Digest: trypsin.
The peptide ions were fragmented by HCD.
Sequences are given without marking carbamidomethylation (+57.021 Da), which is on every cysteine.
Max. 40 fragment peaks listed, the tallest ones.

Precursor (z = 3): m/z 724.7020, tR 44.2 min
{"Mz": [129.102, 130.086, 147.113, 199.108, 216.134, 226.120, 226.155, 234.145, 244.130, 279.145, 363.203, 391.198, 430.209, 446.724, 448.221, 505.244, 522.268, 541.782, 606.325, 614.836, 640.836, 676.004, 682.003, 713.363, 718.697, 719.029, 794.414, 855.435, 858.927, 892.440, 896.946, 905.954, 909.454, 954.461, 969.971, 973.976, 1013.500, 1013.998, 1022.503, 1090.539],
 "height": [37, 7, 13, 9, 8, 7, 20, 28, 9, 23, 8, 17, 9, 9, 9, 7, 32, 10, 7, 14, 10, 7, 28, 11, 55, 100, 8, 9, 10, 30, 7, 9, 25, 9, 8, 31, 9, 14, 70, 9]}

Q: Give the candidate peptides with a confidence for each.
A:
#1 KPETEAARAQPTPSSSATQSK (prob. 99%)

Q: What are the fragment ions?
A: 129.102 = y1-H2O, 130.086 = y1-NH3, 147.113 = y1, 199.108 = internal PT, 216.134 = y2-H2O, 226.120 = internal QP, 226.155 = b2, 234.145 = y2, 446.724 = y9++, 541.782 = b10++, 640.836 = b12++, 682.003 = y20+++, 718.697 = prec-H2O+++, 719.029 = prec-NH3+++, 794.414 = y16++, 855.435 = b17++, 858.927 = y17++, 892.440 = y9, 896.946 = b18-H2O++, 905.954 = b18++, 909.454 = y18++, 969.971 = b19++, 973.976 = y19++, 1013.500 = b20++, 1013.998 = y20-NH3++, 1022.503 = y20++, 1090.539 = y11